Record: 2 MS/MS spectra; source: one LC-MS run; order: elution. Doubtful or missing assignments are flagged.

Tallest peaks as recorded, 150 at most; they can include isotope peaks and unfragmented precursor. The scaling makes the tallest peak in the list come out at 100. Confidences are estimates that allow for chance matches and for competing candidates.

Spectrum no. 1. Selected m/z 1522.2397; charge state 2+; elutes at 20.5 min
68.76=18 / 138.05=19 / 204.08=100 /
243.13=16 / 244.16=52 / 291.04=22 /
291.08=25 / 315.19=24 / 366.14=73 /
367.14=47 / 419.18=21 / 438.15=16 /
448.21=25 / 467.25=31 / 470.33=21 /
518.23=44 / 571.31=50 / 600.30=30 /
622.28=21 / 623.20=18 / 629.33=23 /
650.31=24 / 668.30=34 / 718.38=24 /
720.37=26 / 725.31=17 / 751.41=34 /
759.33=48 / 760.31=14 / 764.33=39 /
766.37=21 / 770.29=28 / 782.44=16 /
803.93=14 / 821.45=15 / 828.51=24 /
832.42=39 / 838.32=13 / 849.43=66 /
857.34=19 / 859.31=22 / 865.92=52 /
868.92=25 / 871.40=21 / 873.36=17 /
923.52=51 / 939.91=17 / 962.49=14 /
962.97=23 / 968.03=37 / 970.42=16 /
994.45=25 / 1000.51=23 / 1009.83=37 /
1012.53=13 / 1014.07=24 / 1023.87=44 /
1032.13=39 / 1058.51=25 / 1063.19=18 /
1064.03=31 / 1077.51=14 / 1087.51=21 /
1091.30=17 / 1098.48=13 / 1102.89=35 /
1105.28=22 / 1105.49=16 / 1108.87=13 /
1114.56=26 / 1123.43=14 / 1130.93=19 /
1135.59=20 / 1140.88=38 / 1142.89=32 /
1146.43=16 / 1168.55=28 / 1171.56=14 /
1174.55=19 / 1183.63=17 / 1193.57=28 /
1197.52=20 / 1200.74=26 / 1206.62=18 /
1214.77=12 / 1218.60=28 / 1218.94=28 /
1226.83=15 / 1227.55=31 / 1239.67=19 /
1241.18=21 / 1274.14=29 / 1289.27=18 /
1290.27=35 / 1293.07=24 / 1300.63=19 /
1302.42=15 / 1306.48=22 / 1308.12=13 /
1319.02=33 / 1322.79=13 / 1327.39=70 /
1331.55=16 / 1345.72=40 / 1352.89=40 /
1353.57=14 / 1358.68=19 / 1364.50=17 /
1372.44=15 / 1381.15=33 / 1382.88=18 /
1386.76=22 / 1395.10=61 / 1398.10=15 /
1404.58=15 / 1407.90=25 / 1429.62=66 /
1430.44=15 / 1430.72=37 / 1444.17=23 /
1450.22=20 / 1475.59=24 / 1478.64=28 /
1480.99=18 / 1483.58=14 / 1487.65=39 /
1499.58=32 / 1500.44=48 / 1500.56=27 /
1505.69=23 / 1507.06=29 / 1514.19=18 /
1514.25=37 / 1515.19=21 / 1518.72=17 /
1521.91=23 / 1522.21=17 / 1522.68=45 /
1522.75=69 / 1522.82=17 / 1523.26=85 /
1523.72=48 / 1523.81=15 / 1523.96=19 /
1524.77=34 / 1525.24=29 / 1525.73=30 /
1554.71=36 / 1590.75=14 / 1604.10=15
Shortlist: {"ELEQVC[Carbamidomethyl]NPIISGLYQGAGGPGAGGFGAQAPK": 0.60}
Fragment assignments: 244.16 (y2) | 571.31 (y6) | 759.33 (b6) | 832.42 (y9) | 1114.56 (y13) | 315.19 (y3) | 650.31 (y16++) | 718.38 (y7) | 873.36 (b7) | 970.42 (b8) | 1171.56 (y14) | 1590.75 (y18)

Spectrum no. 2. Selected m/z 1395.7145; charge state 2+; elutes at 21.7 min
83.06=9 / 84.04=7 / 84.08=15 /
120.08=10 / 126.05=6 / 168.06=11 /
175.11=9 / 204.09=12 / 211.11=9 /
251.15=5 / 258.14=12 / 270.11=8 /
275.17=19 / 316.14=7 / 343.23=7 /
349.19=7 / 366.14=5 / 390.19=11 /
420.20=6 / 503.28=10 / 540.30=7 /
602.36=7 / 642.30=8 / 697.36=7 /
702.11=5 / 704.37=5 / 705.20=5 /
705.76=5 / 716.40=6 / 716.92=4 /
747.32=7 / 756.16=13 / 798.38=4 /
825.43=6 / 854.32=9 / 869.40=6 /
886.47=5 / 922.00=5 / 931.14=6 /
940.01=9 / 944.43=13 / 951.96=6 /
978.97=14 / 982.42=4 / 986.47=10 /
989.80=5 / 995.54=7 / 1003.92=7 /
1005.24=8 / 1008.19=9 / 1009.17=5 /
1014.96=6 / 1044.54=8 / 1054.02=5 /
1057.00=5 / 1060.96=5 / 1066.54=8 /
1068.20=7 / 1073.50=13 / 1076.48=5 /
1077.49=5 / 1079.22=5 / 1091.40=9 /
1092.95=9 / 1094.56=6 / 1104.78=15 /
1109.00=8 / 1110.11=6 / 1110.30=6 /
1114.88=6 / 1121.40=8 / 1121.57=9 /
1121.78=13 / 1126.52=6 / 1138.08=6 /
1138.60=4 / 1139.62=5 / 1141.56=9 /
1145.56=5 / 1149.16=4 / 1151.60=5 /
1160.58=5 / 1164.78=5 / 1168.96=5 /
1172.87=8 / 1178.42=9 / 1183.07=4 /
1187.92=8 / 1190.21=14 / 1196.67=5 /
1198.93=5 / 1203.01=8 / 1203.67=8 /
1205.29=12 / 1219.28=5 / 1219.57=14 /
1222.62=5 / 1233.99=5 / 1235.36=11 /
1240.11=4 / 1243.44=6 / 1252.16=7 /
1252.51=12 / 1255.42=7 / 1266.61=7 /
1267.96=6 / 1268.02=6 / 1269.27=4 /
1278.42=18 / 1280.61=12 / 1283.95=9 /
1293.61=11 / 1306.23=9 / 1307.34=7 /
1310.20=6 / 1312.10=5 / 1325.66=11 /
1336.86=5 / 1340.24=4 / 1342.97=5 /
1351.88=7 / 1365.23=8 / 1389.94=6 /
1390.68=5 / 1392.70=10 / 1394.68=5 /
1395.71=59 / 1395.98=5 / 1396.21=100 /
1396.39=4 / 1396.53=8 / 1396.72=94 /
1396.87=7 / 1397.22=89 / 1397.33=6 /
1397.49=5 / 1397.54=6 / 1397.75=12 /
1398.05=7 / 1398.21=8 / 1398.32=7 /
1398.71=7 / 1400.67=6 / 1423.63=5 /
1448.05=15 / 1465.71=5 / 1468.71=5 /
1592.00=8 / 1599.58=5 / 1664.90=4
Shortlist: {"ILFHGEGDQEPELEPGDVIIVLDQK": 0.90}
PTMs: none; Molecular formula: C125H196N30O42; Precursor error: +0.8 ppm; Bond coverage: 9 of 24; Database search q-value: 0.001
Fragment assignments: 275.17 (y2) | 84.08 (immonium K-NH3) | 258.14 (y2-NH3) | 390.19 (y3) | 503.28 (y4) | 120.08 (immonium F) | 697.36 (b6) | 602.36 (y5) | 84.04 (immonium E-H2O) | 1126.52 (b10) | 869.40 (b8) | 1196.67 (y11) | 1465.71 (b13) | 1664.90 (y15)

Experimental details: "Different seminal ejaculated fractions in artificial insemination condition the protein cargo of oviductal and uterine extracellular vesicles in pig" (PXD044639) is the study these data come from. Source organism: Sus scrofa domesticus. Sample details: strain: Large White x Landrace crossbred sows; time: day 6 after onset of estrus or insemination; method: Agilent 6550 Q-TOF, reversed-phase C18, positive ESI, auto MS/MS. Proteolytic enzyme: trypsin. MS/MS fragmentation: CID.